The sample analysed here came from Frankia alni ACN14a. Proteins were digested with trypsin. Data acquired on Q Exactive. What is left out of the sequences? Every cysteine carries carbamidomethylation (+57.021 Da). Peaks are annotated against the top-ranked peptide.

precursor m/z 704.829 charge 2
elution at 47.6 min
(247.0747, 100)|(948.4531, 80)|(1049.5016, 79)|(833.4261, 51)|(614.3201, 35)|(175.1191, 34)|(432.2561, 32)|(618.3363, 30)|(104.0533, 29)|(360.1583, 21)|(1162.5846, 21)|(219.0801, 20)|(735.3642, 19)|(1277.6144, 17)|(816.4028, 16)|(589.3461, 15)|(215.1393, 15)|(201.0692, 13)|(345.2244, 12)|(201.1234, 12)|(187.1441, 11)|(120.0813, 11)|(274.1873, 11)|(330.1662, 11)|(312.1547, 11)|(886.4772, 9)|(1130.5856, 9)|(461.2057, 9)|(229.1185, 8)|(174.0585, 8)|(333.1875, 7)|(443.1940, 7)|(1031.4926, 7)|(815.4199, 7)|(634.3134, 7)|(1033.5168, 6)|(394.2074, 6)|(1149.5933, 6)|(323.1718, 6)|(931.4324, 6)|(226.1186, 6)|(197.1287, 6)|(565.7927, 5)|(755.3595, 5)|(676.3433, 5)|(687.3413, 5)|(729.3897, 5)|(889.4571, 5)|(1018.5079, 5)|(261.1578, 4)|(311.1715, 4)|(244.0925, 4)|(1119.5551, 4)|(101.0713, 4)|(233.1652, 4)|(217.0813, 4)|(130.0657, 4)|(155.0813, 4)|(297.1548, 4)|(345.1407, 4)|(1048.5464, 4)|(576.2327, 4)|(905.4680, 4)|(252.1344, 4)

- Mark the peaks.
  175.1191  y1
274.1873  y2
345.2244  y3
432.2561  y4
618.3363  y5
833.4261  y7
948.4531  y8
1049.5016  y9
1162.5846  y10
1277.6144  y11
247.0747  b2
360.1583  b3
461.2057  b4
576.2327  b5
815.4199  y7-H2O
816.4028  y7-NH3
931.4324  y8-NH3
1031.4926  y9-H2O
443.1940  b4-H2O
219.0801  a2
187.1441  LT-CO internal
197.1287  LT-H2O internal
201.1234  DL-CO internal
215.1393  LT internal
217.0813  TD internal
229.1185  DL internal
244.0925  DQ internal
312.1547  DLT-H2O internal
330.1662  DLT internal
345.1407  TDQ internal
101.0713  immonium Q
104.0533  immonium M

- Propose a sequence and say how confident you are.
  MDLTDQSWSAVR
Confidence: high
Competing matches: n/a
Likely also present: ATLDEATAIPPGAAVTSVDASR, 3+, precursor 705.03. Ions: y3 333.1875, y6 634.3134, y7 735.3642, y9 905.4680, y12 1130.5856